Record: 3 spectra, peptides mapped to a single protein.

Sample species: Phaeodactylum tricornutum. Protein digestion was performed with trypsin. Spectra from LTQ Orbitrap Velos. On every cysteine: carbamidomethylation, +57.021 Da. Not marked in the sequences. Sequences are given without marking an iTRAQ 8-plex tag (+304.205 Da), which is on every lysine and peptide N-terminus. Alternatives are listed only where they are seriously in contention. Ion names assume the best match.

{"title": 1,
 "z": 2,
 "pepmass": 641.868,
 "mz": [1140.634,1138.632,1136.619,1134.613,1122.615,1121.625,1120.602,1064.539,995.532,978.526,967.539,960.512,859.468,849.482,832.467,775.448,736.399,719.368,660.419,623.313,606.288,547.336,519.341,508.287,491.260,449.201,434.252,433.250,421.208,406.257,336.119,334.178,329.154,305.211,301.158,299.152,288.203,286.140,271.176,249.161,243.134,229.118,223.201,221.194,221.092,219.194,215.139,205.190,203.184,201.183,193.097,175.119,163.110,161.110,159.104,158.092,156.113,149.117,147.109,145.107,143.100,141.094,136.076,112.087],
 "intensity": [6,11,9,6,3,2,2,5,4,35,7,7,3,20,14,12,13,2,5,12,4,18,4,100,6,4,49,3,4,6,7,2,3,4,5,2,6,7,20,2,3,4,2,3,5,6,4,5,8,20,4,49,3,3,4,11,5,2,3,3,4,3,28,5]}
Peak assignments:
immonium R-17: 112.087
immonium Y: 136.076
y1-17: 158.092
y1: 175.119
GY-28 internal: 193.097
GY internal: 221.092
LD internal: 229.118
y2-17: 271.176
LDG internal: 286.140
y2: 288.203
intact tag: 305.211
GYL internal: 334.178
DGY internal: 336.119
a1: 406.257
b1: 434.252
LDGY internal: 449.201
y4-17: 491.260
y4: 508.287
a2: 519.341
b2: 547.336
y5-17: 606.288
y5: 623.313
b3: 660.419
y6-17: 719.368
y6: 736.399
b4: 775.448
b5: 832.467
y7: 849.482
a6: 967.539
b6: 995.532
Ranking:
1) EILDGYLR 99%

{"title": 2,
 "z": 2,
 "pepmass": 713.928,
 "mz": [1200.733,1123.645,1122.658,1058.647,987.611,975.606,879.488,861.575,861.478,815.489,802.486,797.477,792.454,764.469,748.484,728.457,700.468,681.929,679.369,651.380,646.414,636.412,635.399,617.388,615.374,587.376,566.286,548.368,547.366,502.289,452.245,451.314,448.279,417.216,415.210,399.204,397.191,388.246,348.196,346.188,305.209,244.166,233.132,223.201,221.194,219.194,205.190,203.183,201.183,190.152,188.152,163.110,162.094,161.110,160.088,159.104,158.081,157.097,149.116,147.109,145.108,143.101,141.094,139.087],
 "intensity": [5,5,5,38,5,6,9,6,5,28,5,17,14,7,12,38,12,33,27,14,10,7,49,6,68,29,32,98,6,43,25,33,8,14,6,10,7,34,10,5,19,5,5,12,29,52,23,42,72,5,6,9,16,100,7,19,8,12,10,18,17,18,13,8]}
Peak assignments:
intact tag: 305.209
y1: 451.314
b1: 452.245
b2-64: 502.289
y2: 548.368
b2: 566.286
b3-64: 615.374
y3-18: 617.388
y3: 635.399
a3: 651.380
b3: 679.369
precursor-64^2: 681.929
b4-64: 728.457
y4: 748.484
b4: 792.454
b5-64: 815.489
b5-18: 861.478
y5: 861.575
b5: 879.488
y6: 975.606
Ranking:
1) M(ox)NLISPK 99%

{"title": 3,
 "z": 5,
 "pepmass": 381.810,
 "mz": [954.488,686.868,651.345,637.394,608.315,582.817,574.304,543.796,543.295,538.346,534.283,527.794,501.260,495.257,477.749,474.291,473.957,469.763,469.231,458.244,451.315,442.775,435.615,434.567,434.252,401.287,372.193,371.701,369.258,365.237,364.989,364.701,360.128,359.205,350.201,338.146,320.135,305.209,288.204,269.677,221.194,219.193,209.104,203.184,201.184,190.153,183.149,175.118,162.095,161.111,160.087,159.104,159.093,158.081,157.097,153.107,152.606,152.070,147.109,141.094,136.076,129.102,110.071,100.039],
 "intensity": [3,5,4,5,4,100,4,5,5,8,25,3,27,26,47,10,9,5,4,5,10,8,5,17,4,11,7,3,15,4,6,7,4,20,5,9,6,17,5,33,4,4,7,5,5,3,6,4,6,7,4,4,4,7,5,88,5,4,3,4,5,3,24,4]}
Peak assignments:
immonium H: 110.071
immonium Y: 136.076
y1: 175.118
EAH-18 internal: 320.135
EAH internal: 338.146
y5^2: 364.701
y10^3: 434.567
y11^3: 458.244
y7-17^2: 469.231
y7^2: 477.749
y12^3: 501.260
y8^2: 534.283
y4-17: 574.304
y9^2: 582.817
y10^2: 651.345
y11^2: 686.868
y7: 954.488
Ranking:
1) VEAHPIPEHYRPR 99%

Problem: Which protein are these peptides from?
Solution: Geranylgeranyl diphosphate reductase, chloroplastic (PTTT1_LOCUS1495, A0A8J9T4A5).

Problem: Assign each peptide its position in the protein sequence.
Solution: MNLISPK (4-10), EILDGYLR (32-39), VEAHPIPEHYRPR (196-208).

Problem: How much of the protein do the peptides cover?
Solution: Together they cover 28 out of 362 residues (8%).